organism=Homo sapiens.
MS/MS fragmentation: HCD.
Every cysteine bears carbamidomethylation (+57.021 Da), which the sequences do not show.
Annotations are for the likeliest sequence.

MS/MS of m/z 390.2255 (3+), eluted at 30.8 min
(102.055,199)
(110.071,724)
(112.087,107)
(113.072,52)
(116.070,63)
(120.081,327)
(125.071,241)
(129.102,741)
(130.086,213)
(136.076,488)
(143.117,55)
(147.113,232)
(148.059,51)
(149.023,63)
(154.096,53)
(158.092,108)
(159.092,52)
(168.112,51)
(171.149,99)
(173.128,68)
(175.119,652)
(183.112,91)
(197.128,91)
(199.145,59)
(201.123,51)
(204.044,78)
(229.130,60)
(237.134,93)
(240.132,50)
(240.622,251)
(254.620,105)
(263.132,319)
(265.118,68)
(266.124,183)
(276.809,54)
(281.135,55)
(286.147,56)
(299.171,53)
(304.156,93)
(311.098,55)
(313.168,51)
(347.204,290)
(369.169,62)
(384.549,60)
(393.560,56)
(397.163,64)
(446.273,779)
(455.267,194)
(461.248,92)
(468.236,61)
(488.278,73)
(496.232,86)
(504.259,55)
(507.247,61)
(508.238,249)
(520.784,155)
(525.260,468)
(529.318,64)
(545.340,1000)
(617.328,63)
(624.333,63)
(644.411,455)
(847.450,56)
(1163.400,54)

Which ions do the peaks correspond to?
175.119: y1, 347.204: y3, 446.273: y4, 545.340: y5, 644.411: y6, 455.267: y9²⁺, 520.784: y10²⁺, 525.260: b5, 263.132: b5²⁺, 624.333: b6, 158.092: y1-NH3, 229.130: y2-NH3, 507.247: b5-H2O, 508.238: b5-NH3, 254.620: b5-NH3²⁺, 304.156: b6-NH3²⁺, 384.549: p-NH3³⁺, 171.149: int VV-CO, 173.128: int VT-CO, 183.112: int VT-H2O, 199.145: int VV, 201.123: int VT, 237.134: int HV, 266.124: int GAH, 397.163: int MGAH, 110.071: imm(H), 112.087: imm(R-NH3)

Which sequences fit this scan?
KMGAHVVVTAR
ID confidence: 99%

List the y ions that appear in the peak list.
y1, y3, y4, y5, y6, y9 and y10.

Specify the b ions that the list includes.
b5 and b6.

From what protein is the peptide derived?
11-beta-hydroxysteroid dehydrogenase 1 (HSD11B1, P28845), residues 56 to 66.

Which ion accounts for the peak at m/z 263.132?
The peak at m/z 263.132 is assigned to b5²⁺, which represents the first 5 residues (KMGAH), charge 2+.